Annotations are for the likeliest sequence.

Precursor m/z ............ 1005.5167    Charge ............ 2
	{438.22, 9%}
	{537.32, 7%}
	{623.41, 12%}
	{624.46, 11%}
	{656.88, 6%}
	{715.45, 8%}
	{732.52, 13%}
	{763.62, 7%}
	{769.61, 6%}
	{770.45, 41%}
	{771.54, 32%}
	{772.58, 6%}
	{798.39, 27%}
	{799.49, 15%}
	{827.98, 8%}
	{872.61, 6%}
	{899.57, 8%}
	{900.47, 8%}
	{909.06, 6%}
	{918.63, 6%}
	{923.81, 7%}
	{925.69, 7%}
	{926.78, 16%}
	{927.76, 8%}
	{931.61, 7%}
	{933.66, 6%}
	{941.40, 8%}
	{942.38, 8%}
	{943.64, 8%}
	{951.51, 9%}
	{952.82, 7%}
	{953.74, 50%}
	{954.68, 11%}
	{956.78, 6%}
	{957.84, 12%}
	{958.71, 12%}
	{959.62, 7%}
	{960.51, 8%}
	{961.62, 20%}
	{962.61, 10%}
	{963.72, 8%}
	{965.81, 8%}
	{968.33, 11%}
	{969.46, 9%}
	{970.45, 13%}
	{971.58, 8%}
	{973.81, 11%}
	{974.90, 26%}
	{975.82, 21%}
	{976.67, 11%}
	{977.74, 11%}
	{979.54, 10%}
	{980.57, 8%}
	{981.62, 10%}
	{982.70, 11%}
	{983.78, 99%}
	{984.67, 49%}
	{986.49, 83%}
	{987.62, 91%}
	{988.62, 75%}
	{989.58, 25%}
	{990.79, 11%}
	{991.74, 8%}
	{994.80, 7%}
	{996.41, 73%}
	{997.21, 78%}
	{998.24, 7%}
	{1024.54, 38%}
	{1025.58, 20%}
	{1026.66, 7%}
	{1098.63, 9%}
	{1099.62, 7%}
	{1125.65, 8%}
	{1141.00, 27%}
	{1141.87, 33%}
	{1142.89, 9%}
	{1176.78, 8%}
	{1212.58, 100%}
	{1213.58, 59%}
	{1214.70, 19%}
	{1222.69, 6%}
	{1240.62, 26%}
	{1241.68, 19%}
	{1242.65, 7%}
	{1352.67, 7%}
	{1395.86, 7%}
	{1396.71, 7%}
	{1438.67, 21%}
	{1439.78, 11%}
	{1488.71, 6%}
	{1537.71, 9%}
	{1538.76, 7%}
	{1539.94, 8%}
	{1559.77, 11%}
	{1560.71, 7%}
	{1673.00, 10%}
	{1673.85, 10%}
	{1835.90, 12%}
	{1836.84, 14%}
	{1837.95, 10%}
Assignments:
438.22 → b5-H2O
537.32 → b6-H2O
623.41 → y5
770.45 → y6
798.39 → b8
799.49 → b8 M+1
899.57 → y7
926.78 → y16²⁺
986.49 → y8
996.41 → parent-H2O²⁺
1024.54 → b10
1025.58 → b10 M+1
1212.58 → y10
1213.58 → y10 M+1
1222.69 → b12-H2O
1240.62 → b12
1241.68 → b12 M+1
1438.67 → y12-NH3
1439.78 → y12-NH3 M+1
1488.71 → b14
1559.77 → b15
1560.71 → b15 M+1
1673.00 → b16
1673.85 → b16 M+1
1835.90 → b17
1836.84 → b17 M+1
Match: GTPTVVSRPESEFTAIYR
Confidence: tentative
Not ruled out: GTPTVVSRPESEFTALYR (tentative)
The I/L forms fit the peaks equally well.
Precursor neutral mass: 2009.019 Da

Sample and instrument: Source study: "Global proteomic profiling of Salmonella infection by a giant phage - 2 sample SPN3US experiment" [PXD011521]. Proteins were proteolysed with trypsin. The spectra were recorded on LTQ Orbitrap Velos. Expect fragment mass errors of up to 0.5 m/z.